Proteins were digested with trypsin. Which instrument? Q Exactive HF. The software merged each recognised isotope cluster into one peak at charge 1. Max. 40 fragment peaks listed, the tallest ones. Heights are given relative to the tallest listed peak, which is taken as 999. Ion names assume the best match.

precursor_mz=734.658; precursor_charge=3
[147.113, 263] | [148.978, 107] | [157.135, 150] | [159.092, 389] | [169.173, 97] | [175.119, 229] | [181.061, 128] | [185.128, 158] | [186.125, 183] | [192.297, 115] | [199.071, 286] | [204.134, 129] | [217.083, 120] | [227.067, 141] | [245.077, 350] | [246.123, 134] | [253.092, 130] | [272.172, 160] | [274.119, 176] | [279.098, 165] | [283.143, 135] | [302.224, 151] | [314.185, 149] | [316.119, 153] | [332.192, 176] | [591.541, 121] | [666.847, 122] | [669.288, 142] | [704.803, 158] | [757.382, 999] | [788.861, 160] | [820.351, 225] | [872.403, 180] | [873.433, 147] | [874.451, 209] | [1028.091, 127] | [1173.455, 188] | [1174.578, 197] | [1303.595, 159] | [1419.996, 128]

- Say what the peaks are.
  y1 +K (147.113); y2 +G (204.134); y3 +Q (332.192); y7 (757.382); y8 +D (872.403); y11 +SSK (1174.578); y12 +E (1303.595); y14(2+) +SW (788.861); b2 +ED (245.077); b3 +A (316.119); y2-H2O (186.125); b2-H2O (227.067); a2 (217.083); SW-CO internal (246.123); SW internal (274.119); imm W (159.092)

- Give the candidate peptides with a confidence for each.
  EDAFYSWESSKDPAEQQGK
How sure: 0.99
Alternatives: none

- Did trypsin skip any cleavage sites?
  1: after K11.

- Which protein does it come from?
  Eukaryotic translation initiation factor 4 gamma 1 (EIF4G1, Q04637), residues 1557 to 1575.

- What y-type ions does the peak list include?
  y1, y2, y3, y7, y8, y11, y12 and y14.

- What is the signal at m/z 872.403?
  That's y8 at m/z 872.403, in other words the last 8 residues (DPAEQQGK), charge 1+.